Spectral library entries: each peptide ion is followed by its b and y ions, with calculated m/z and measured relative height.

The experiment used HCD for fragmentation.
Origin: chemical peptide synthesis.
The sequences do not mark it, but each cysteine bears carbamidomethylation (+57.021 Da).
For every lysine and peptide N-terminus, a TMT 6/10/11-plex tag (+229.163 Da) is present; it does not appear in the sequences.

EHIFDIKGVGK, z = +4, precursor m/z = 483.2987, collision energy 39
248.6395/15 [b2²⁺]
305.1815/8 [b3²⁺]
359.2128/26 [b1]
376.2757/5 [y1]
378.7157/2 [b4²⁺]
433.2972/29 [y2]
436.2292/21 [b5²⁺]
447.9359/3 [b7³⁺]
466.9430/2 [b8³⁺]
473.8261/34 [y5²⁺]
496.2717/100 [b2]
530.3682/30 [y6²⁺]
532.3656/4 [y3]
587.8817/36 [y7²⁺]
589.3871/20 [y4]
609.3558/12 [b3]
661.4158/39 [y8²⁺]
671.4002/2 [b7²⁺]
699.9109/1 [b8²⁺]
717.9579/2 [y9²⁺]
871.4511/4 [b5]

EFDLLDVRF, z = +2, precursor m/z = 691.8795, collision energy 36
322.1874/3 [y2]
359.2128/12 [b1]
421.2558/100 [y3]
506.2812/4 [b2]
536.2827/1 [y4]
609.3400/5 [b8²⁺]
621.3082/44 [b3]
734.3922/20 [b4]
762.4509/12 [y6]
847.4763/9 [b5]
877.4778/3 [y7]
962.5032/62 [b6]
1024.5463/4 [y8]
1061.5717/2 [b7]

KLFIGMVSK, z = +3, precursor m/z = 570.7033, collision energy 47
294.2177/75 [b1²⁺]
350.7597/87 [b2²⁺]
376.2757/70 [y1]
424.2939/100 [b3²⁺]
463.3078/84 [y2]
480.8360/29 [b4²⁺]
509.3467/77 [b5²⁺]
562.3762/31 [y3]
574.8669/14 [b6²⁺]
587.4281/42 [b1]
693.4167/13 [y4]
700.5121/22 [b2]
750.4381/37 [y5]
847.5806/18 [b3]
863.5222/11 [y6]
960.6647/5 [b4]
1010.5906/6 [y7]
1017.6861/14 [b5]
1123.6747/3 [y8]
1148.7266/3 [b6]

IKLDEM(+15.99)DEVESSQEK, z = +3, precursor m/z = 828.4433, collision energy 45
343.2543/27 [b1]
350.7597/17 [b2²⁺]
376.2757/59 [y1]
407.3018/9 [b3²⁺]
464.8152/100 [b4²⁺]
505.3183/33 [y2]
529.3365/23 [b5²⁺]
602.8542/1 [b6²⁺]
633.3769/15 [y3]
660.3677/9 [b7²⁺]
700.5121/12 [b2]
720.4089/20 [y4]
724.8890/3 [b8²⁺]
807.4410/28 [y5]
813.5963/4 [b3]
928.6232/19 [b4]
936.4836/16 [y6]
1035.5520/6 [y7]
1057.6658/5 [b5]
1164.5946/4 [y8]
1279.6215/2 [y9]

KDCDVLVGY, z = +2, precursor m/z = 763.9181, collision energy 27
182.0812/2 [y1]
239.1026/4 [y2]
338.1711/3 [y3]
489.2599/35 [b4²⁺]
538.7942/30 [b5²⁺]
595.3362/99 [b6²⁺]
644.8704/100 [b7²⁺]
673.3812/31 [b8²⁺]
702.4550/3 [b2]
977.5126/2 [b4]
1076.5811/3 [b5]
1189.6652/4 [b6]

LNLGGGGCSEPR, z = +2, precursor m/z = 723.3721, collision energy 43
175.1190/80 [y1]
272.1717/100 [y2]
343.2543/41 [b1]
401.2143/3 [y3]
457.2972/59 [b2]
488.2463/3 [y4]
570.3813/12 [b3]
627.4027/15 [b4]
684.4242/9 [b5]
741.4457/8 [b6]
798.4671/9 [b7]
819.3414/2 [y8]
876.3629/5 [y9]
958.4977/4 [b8]
989.4469/4 [y10]
1103.4899/4 [y11]

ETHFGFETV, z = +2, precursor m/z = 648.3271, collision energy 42
110.0706/36 [imm. H]
118.0863/9 [y1]
219.1339/17 [y2]
359.2128/34 [b1]
372.6975/30 [b4²⁺]
401.2083/100 [b5²⁺]
460.2605/70 [b2]
474.7425/5 [b6²⁺]
539.2638/4 [b7²⁺]
597.3194/92 [b3]
744.3878/8 [b4]
801.4092/10 [b5]
948.4777/2 [b6]

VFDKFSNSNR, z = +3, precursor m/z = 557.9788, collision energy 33
175.1190/28 [y1]
289.1619/2 [y2]
329.2386/19 [b1]
376.1939/2 [y3]
474.7996/20 [b4²⁺]
476.3070/3 [b2]
490.2368/2 [y4]
541.3012/100 [y7²⁺]
548.3338/30 [b5²⁺]
577.2689/5 [y5]
591.3340/42 [b3]
591.8498/21 [b6²⁺]
598.8147/8 [y8²⁺]
648.8713/22 [b7²⁺]
672.3489/39 [y9²⁺]
692.3873/14 [b8²⁺]
724.3373/5 [y6]
749.4088/42 [b9²⁺]

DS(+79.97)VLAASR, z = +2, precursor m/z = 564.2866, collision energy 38
175.1190/100 [y1]
262.1510/18 [y2]
333.1881/22 [y3]
345.1971/83 [b1]
404.2252/37 [y4]
512.1955/20 [b2]
517.3093/34 [y5]
611.2639/7 [b3]
616.3777/54 [y6]
724.3480/24 [b4]
795.3851/16 [b5]
866.4222/5 [b6]

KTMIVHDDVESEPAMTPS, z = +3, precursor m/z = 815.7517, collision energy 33
203.1026/100 [y2]
304.1503/18 [y3]
410.2618/2 [b3²⁺]
466.8038/4 [b4²⁺]
516.3380/8 [b5²⁺]
584.8675/13 [b6²⁺]
587.4281/5 [b1]
603.2807/3 [y6]
642.3809/28 [b7²⁺]
699.8944/67 [b8²⁺]
749.4286/30 [b9²⁺]
813.9499/57 [b10²⁺]
819.5163/3 [b3]
857.4659/20 [b11²⁺]
921.9872/59 [b12²⁺]
932.6003/7 [b4]
970.5136/14 [b13²⁺]
1006.0322/22 [b14²⁺]
1031.6687/11 [b5]
1071.5524/4 [b15²⁺]
1122.0763/1 [b16²⁺]
1168.7277/2 [b6]
1398.7815/1 [b8]

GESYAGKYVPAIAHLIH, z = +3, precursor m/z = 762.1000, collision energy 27
156.0768/100 [y1]
269.1608/59 [y2]
287.1917/2 [b1]
382.2449/18 [y3]
416.2343/6 [b2]
436.2610/2 [y8²⁺]
503.2663/2 [b3]
519.3038/9 [y4]
576.3267/9 [b7²⁺]
590.3409/7 [y5]
657.8583/19 [b8²⁺]
666.3297/2 [b4]
703.4250/2 [y6]
707.3926/73 [b9²⁺]
737.3668/1 [b5]
755.9189/3 [b10²⁺]
791.4375/28 [b11²⁺]
847.9796/32 [b12²⁺]
871.5148/9 [y8]
883.4981/96 [b13²⁺]
952.0275/26 [b14²⁺]
1008.5696/16 [b15²⁺]
1065.1116/21 [b16²⁺]
1413.7778/2 [b9]

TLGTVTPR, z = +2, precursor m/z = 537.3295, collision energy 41
175.1190/43 [y1]
272.1717/39 [y2]
331.2179/44 [b1]
373.2194/4 [y3]
444.3019/14 [b2]
472.2878/9 [y4]
501.3234/33 [b3]
573.3355/9 [y5]
602.3711/100 [b4]
630.3569/24 [y6]
701.4395/63 [b5]
743.4410/35 [y7]
802.4872/36 [b6]